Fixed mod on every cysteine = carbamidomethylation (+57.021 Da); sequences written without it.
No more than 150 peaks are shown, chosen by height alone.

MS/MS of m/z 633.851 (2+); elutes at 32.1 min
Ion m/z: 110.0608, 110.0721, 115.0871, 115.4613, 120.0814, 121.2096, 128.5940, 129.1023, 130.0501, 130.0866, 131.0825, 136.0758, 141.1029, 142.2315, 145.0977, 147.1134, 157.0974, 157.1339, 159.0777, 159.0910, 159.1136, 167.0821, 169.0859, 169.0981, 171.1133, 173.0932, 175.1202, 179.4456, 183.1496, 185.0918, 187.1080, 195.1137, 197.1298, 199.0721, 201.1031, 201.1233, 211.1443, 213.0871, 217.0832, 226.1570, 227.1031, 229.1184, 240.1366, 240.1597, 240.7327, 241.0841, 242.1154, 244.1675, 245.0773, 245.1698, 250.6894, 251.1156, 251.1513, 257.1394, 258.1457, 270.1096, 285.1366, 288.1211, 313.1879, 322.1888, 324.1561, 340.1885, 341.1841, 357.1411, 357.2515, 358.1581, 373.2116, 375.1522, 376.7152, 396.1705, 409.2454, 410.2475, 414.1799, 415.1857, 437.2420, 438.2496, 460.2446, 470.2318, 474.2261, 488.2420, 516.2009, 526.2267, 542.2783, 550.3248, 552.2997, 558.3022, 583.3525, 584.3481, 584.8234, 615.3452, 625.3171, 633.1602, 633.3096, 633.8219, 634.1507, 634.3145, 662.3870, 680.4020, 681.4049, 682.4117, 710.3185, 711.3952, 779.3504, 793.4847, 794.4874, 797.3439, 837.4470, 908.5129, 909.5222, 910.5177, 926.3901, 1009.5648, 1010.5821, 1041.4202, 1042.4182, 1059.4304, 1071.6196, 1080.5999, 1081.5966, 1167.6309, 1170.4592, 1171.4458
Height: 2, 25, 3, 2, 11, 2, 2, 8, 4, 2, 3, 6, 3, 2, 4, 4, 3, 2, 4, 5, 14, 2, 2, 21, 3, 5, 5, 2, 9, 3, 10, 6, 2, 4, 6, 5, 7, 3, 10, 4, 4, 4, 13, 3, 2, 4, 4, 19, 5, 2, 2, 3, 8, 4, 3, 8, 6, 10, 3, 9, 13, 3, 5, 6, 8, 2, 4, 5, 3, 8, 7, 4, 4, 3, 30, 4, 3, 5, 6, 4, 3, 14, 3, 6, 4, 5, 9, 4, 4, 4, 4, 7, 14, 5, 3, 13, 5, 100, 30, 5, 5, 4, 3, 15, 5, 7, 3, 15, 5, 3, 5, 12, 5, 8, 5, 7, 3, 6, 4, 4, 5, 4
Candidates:
1. VSATDLPPELPK [99%]
PTMs: none | Molecular formula: C57H95N13O19 | Theoretical neutral mass: 1265.6867 Da | Intensity explained: 49% | Bonds covered: 10 of 11 | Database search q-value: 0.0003 | Protein match: B-cell lymphoma 6 protein (BCL6, P41182) | Residues: 693-704 | Order taken from the database: P8-E9
Peaks accounted for: y6 (680.4020), y6 13C (681.4049), int LPPE (437.2420), b2-H2O (169.0981), y2 (244.1675), y8 (908.5129), y7 (793.4847), a2 (159.1136), b3-H2O (240.1366), int PPE (324.1561), y9 (1009.5648), b2 (187.1080), int ATD (288.1211), y5 (583.3525), y1-H2O (129.1023), int ATD-H2O (270.1096), y3 (357.2515), b5 (474.2261), y10 (1080.5999), y6 13C2 (682.4117), y6-H2O (662.3870), int SATD (375.1522), y7 13C (794.4874), y8 13C (909.5222), b4-H2O (341.1841), y1 (147.1134), int LPPE 13C (438.2496), y10 13C (1081.5966), y2-H2O (226.1570), y11 (1167.6309), int PEL (340.1885), y8 13C2 (910.5177), y2 13C (245.1698), y1-NH3 (130.0866)

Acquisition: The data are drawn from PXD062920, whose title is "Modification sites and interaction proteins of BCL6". Sampled organism(s): Homo sapiens. The study maps post-translational modification sites of the transcriptional repressor BCL6 and identifies its interacting proteins. BCL6 immunocomplexes were separated by gel, and the BCL6 band was excised and analysed by mass spectrometry. Conditions of this sample: material: BCL6 immunocomplex gel band; extract: BCL6 immunoprecipitation, in-gel trypsin digest; treatment: bait: BCL6. Protein digestion was performed with trypsin. How were the spectra acquired? On Orbitrap Fusion Lumos, using HCD.